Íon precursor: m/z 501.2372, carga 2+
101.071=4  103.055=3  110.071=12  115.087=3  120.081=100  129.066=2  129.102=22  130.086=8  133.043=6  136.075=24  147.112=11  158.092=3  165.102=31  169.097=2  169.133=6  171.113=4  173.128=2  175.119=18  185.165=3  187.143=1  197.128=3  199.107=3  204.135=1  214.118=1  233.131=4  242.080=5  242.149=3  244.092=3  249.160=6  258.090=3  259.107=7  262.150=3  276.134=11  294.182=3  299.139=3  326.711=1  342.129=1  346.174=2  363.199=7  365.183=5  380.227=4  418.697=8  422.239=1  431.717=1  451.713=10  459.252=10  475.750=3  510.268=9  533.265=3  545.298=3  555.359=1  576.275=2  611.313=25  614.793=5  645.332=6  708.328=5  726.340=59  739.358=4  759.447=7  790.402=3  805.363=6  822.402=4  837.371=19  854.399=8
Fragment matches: Imm-Q = 101.071, Imm-F = 120.081, y1-NH3 = 158.092, y1 = 175.119, internal-QD = 244.092, b2-NH3 = 259.107, y2 = 262.150, b2 = 276.134, y3-NH3 = 346.174, y3 = 363.199, y7-H2O 2+ = 418.697, y4 = 510.268, y5 = 611.313, y6-H2O = 708.328, y6 = 726.340, y7-NH3 = 837.371, y7 = 854.399
Potential peptides:
1. FQDTFTSR: secure, 99%
Mass error: -1.6 ppm
Protein's organism: Homo sapiens
Neutral mass: 1000.460 Da
Residues whose order the peaks leave open: none

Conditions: In terms of species, the sample is from Homo sapiens. Sample details: material: ejaculated spermatozoa. For digestion, trypsin was used. Fragmentation technique: HCD.